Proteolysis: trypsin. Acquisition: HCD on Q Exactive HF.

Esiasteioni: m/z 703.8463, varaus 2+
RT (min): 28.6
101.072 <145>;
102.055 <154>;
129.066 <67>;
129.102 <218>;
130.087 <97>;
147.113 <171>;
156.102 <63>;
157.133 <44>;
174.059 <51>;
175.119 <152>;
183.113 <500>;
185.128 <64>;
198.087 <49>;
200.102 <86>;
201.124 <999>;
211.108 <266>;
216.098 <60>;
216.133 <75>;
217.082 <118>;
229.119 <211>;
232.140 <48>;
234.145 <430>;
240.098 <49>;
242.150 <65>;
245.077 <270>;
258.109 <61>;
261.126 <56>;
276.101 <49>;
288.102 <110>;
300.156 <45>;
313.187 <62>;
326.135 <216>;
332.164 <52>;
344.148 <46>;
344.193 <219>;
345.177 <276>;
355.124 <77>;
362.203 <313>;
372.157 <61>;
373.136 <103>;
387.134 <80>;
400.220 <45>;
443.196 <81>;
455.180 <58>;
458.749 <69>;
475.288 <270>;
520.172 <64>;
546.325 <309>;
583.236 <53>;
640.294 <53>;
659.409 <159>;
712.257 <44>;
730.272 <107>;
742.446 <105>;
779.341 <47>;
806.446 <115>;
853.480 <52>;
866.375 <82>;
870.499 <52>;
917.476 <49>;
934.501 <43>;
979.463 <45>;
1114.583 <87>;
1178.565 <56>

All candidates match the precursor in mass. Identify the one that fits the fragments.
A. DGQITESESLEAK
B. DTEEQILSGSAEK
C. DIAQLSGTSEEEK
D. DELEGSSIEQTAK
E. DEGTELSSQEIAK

Final answer: C, DIAQLSGTSEEEK. b and y ions matched: 1 for A, 2 for B, 7 for C, 2 for D and 2 for E.

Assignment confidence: high
Ions assigned:
147.11  y1
779.34  y7
866.38  y8
979.46  y9
1178.57  y11
229.12  b2
300.16  b3
129.10  y1-H2O
130.09  y1-NH3
211.11  b2-H2O
201.12  a2
313.19  IAQ internal
400.22  AQLS internal
101.07  Q immonium
102.06  E immonium